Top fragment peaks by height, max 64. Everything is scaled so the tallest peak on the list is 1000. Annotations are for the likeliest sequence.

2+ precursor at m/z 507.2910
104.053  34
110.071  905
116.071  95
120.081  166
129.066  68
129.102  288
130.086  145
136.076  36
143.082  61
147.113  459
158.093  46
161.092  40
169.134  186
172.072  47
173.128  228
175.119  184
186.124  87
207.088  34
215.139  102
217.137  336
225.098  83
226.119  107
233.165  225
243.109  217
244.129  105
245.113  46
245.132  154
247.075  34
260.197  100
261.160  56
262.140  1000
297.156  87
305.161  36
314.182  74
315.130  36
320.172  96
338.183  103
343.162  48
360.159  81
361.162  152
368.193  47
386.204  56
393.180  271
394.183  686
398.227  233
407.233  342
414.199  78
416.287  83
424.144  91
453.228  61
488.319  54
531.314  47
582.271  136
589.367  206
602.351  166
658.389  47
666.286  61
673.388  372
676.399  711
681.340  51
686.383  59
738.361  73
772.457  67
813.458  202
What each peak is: imm H 110.07, y6 676.40, y7(2+) 407.23, y7-H2O(2+) 398.23, a2 173.13, y5 589.37, y7 813.46, y1 175.12, b3 338.18, y4 488.32, y6-H2O 658.39, y1-NH3 158.09
What it could be:
1. SLHSTLLSR: 0.99
Molecular formula: C43H76N14O14 | Calculated monoisotopic mass: 1012.5665 Da | Mass error: +0.9 ppm | Bonds covered: 5 of 8 | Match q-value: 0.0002 | Termini: one end was not made by the enzyme | Order not fixed by the main ion series: S1-L2, L6-S8

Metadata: Digested with trypsin. Peptide fragmentation: HCD.